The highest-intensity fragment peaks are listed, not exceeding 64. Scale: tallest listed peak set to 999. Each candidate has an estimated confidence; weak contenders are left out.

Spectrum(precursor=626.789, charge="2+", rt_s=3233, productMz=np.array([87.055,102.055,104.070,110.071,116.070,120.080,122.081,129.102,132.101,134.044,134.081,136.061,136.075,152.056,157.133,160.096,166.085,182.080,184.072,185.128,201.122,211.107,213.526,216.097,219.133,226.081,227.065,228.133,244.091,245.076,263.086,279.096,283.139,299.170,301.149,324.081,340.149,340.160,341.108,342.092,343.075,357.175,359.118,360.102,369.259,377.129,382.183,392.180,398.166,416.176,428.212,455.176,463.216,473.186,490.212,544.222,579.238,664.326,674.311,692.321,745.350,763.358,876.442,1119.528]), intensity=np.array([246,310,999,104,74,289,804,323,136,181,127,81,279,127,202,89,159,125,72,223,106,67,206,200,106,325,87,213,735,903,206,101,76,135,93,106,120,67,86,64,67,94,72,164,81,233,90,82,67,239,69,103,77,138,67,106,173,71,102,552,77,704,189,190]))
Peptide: DGKDYIALNED
Probability correct: 0.50
Close rivals: DGKDYLALNED (confidence 0.50)
Fragment matches under the best match:
immonium N: 87.055
immonium E: 102.055
y1: 134.044
immonium Y: 136.075
y2-18: 245.076
y2: 263.086
b3-18: 283.139
int(ALN): 299.170
b3: 301.149
int(LNE): 357.175
y3-18: 359.118
y3-17: 360.102
y3: 377.129
b7^2: 382.183
int(DYI): 392.180
b4-18: 398.166
b4: 416.176
int(ALNE): 428.212
int(DYIA): 463.216
y4-17: 473.186
y4: 490.212
y5-17: 544.222
b5: 579.238
a6: 664.326
b6-18: 674.311
b6: 692.321
b7-18: 745.350
b7: 763.358
b8: 876.442
b10: 1119.528

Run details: Species listed for the study: Homo sapiens and Human immunodeficiency virus 1. These peptides were analyzed without prior protease digestion. Tandem mass spectra were obtained on Q Exactive HF.